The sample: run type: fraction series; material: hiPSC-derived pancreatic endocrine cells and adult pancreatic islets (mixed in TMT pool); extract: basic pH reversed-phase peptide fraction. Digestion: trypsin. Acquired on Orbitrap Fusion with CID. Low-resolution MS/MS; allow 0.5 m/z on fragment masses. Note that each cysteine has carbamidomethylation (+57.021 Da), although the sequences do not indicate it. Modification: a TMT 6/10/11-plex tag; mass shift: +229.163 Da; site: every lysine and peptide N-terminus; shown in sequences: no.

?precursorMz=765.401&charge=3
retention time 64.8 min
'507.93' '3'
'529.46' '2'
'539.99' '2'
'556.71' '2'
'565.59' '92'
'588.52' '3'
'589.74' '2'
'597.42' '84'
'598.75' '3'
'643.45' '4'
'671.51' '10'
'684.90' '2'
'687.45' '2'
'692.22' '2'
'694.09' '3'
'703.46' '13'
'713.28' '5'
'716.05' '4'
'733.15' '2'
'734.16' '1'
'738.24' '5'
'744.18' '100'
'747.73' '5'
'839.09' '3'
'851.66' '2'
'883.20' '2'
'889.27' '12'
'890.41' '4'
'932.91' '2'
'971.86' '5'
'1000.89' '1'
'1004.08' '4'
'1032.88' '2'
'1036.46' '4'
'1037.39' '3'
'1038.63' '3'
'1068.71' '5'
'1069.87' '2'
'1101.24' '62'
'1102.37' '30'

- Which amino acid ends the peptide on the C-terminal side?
  Residue: arginine (R).

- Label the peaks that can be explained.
  597.42: b6^2; 703.46: b8^2; 851.66: y14^2; 889.27: y9; 890.41: y9 isotope; 1101.24: y11; 1102.37: y11 isotope

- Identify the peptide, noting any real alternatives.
  SQM[Oxidation]KEDPDMASAVAAIR
Confidence: high
Other possibilities: -